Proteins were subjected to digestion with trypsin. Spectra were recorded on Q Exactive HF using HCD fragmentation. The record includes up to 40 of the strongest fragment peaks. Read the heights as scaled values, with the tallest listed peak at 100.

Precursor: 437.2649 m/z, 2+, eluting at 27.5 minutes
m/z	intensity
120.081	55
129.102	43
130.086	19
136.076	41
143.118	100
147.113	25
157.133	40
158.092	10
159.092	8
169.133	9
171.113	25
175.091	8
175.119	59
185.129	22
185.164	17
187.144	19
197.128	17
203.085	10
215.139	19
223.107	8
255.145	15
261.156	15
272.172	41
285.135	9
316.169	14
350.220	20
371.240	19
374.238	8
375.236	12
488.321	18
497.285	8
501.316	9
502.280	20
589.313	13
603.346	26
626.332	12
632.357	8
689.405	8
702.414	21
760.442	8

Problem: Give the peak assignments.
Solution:
147.113 y1 +K
261.156 y2 +N
374.238 y3 +L
689.405 y6 +MAL
760.442 y7 +A
185.129 b2 +IA
316.169 b3 +M
129.102 y1-H2O
130.086 y1-NH3
157.133 a2

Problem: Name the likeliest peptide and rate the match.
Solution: IAMALLNK
Certainty: 0.99
Likely interfering peptide: LVHFEPSMVPR [z=3] - y1 175.119, y2 272.172, b3 350.220, y3 371.240, b4 497.285, y4 502.280, y5 589.313, b5 626.332